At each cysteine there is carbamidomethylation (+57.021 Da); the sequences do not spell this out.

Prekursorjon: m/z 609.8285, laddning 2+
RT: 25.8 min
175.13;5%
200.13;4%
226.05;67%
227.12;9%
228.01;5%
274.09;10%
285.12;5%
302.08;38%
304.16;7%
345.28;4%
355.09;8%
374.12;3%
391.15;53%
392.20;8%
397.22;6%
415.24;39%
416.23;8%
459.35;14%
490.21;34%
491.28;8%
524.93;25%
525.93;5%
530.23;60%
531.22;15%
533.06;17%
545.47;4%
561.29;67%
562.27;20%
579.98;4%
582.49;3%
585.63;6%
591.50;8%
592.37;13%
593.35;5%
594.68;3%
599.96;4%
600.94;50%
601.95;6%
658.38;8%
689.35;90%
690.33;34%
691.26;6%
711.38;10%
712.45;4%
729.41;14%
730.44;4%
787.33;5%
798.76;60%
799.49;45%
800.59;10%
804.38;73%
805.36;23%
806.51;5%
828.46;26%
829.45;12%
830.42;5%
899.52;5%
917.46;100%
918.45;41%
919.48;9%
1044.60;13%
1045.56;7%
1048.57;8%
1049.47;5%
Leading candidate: K(ac)MLDKAVSER
Assignment confidence: 98%
Theoretical neutral mass: 1217.6438 Da
Protein match: Histone acetyltransferase p300 (EP300, Q09472)
Residues: 1469-1478
Protein's organism: Homo sapiens
Precursor neutral mass: 1217.642 Da
Order not fixed by the main ion series: none
Peak labels:
- 175.13: y1
- 304.16: y2
- 391.15: y3
- 490.21: y4
- 561.29: y5
- 689.35: y6
- 345.28: y6(2+)
- 804.38: y7
- 917.46: y8
- 459.35: y8(2+)
- 1048.57: y9
- 524.93: y9(2+)
- 302.08: b2
- 415.24: b3
- 530.23: b4
- 658.38: b5
- 729.41: b6
- 828.46: b7
- 1044.60: b9
- 374.12: y3-17
- 787.33: y7-17
- 899.52: y8-18
- 285.12: b2-17
- 397.22: b3-18
- 711.38: b6-18
- 274.09: a2
- 600.94: precursor-18(2+)
- 392.20: y3 13C
- 416.23: b3 13C
- 491.28: y4 13C
- 531.22: b4 13C
- 562.27: y5 13C
- 690.33: y6 13C
- 730.44: b6 13C
- 805.36: y7 13C
- 829.45: b7 13C
- 918.45: y8 13C
- 1045.56: b9 13C
- 1049.47: y9 13C

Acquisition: The protease used was trypsin. Acquisition details: instrument LTQ Orbitrap Elite, fragmentation CID. Fragment tolerance: 0.5 m/z.